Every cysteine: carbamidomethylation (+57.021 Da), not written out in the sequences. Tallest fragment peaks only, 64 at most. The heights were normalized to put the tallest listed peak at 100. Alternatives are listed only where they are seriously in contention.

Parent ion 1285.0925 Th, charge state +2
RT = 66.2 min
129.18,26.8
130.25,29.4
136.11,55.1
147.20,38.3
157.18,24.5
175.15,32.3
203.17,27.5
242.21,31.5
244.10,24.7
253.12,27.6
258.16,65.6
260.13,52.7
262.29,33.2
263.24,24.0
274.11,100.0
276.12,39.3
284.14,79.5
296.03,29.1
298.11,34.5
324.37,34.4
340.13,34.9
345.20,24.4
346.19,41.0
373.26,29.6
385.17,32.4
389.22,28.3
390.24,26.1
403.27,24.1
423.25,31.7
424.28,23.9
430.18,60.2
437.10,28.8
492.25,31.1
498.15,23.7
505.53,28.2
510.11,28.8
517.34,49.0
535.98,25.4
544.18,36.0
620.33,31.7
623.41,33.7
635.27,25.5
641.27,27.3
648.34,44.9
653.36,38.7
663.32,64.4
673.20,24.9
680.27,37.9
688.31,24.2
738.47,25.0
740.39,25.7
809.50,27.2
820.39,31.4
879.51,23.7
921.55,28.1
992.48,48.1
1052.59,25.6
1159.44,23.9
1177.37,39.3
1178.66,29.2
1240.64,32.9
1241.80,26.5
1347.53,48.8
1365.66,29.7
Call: DSVTCAGFSHDSTLVATGDMSGLLK 99%
Modifications: only the fixed ones | Calculated mass: 2568.1836 Da | Precursor mass error: -5.1 ppm | Intensity explained: 40% | Cleavages seen: 13 of 24 | Protein: Angio-associated migratory cell protein (AAMP, Q13685) | Organism: Homo sapiens | Residues whose order the peaks leave open: D1-S2, V3-T4, C5-D11, T13-V15, G18-D19
Ions assigned:
- y1, 147.20
- a2, 175.15
- b2, 203.17
- y2-H2O, 242.21
- y2, 260.13
- a3, 274.11
- b3-H2O, 284.14
- y3, 373.26
- b4-H2O, 385.17
- b4, 403.27
- y4, 430.18
- y5, 517.34
- y6, 648.34
- y13++, 653.36
- b7-H2O, 673.20
- y8, 820.39
- y9, 921.55
- y10, 992.48
- b11-H2O, 1159.44
- b11, 1177.37
- b13-H2O, 1347.53

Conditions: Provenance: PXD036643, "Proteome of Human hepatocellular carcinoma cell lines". Sample species: Homo sapiens. Sample conditions: run type: fraction series; strain: HCCLM3; material: cultured cells; health: hepatocellular carcinoma; medium: DMEM with 10% fetal bovine serum; extract: whole-cell lysate tryptic peptides, high-pH reversed-phase fractionated; fraction: 5. Proteins were digested with trypsin. Spectra were acquired by HCD fragmentation; the instrument was Q Exactive HF. MS2 resolution: low (0.5 m/z tolerance).